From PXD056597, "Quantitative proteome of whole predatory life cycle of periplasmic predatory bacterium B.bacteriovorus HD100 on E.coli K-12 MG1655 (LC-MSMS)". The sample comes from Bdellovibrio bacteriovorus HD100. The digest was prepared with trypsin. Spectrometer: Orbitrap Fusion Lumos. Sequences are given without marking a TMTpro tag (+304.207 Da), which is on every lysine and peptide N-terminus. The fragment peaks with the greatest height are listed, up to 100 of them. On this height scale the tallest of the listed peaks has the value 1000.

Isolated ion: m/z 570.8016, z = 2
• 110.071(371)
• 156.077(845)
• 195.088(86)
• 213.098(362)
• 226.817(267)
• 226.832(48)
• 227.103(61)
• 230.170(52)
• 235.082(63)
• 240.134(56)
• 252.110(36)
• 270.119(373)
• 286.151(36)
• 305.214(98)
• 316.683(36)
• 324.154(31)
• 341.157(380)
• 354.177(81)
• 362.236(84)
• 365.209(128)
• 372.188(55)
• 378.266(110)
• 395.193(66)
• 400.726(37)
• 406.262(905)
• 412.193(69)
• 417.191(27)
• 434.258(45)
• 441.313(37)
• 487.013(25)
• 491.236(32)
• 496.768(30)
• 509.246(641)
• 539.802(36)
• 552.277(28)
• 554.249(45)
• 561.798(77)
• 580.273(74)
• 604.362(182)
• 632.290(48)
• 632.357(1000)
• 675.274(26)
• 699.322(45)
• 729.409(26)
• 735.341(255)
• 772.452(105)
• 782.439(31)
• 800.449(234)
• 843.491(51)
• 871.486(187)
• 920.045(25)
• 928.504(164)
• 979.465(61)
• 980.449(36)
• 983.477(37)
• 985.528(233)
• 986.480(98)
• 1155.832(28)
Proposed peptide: TPEPAAGGH [very high]
Modifications: only the fixed ones
Bonds covered: 7 of 8
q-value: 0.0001
Protein: Uncharacterized protein (Bd3907, Q6MGL8)
Precursor neutral mass: 1139.589 Da
Annotated peaks: b3 = 632.357; b1 = 406.262; y1 = 156.077; y6 = 509.246; y4 = 341.157; y3 = 270.119; Imm-H = 110.071; y2 = 213.098; y8 = 735.341; b5 = 800.449; b8 = 985.528; b6 = 871.486; a3 = 604.362; b7 = 928.504; a1 = 378.266; a5 = 772.452; cleaved tag = 305.214; y2-18 = 195.088; PAAGG internal = 354.177; p-18^2 = 561.798; y5 = 412.193; PEPA internal = 395.193; PE internal = 227.103; PAA internal = 240.134; a6 = 843.491; y3-18 = 252.110; b5-18 = 782.439; PEP internal = 324.154; b4 = 729.409